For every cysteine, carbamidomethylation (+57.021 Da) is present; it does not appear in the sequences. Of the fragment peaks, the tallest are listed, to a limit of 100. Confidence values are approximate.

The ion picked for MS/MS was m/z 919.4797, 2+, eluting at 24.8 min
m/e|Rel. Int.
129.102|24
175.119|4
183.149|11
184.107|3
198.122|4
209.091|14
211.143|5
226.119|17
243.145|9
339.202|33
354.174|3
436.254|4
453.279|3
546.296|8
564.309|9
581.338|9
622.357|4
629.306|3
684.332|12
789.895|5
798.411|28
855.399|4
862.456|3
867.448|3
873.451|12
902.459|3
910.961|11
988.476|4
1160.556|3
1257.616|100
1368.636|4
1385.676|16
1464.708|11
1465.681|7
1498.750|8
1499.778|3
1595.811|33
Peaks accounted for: 175.119 -> y1 +R, 546.296 -> y5, 873.451 -> y8 +NNV, 988.476 -> y9 +D, 1160.556 -> y11 +TA, 1257.616 -> y12 +P, 629.306 -> y12²⁺, 1385.676 -> y13 +Q, 1498.750 -> y14 +I, 1595.811 -> y15 +P, 798.411 -> y15²⁺, 862.456 -> y16²⁺ +K, 243.145 -> b2 +NK, 453.279 -> b4 +PI, 581.338 -> b5 +Q, 1368.636 -> y13-NH3, 684.332 -> y13-H2O²⁺, 789.895 -> y15-NH3²⁺, 226.119 -> b2-NH3, 436.254 -> b4-NH3, 564.309 -> b5-NH3, 910.961 -> precursor-NH3²⁺, 183.149 -> int. PI-CO, 211.143 -> int. PI, 339.202 -> int. PIQ
Candidate peptides:
* NKPIQPTADNNVGNVTR | confident
Mods: none
Formula: C76H128N26O27
Bond coverage: 10 of 16
Neutral mass: 1836.945 Da
Order not shown by the fragments: T7-A8, N10-V12, G13-T16

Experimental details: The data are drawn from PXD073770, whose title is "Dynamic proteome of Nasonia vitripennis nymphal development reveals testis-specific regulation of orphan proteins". The origin of the sample is Nasonia vitripennis. Proteolytic enzyme: trypsin. For these measurements the instrument was Q Exactive HF.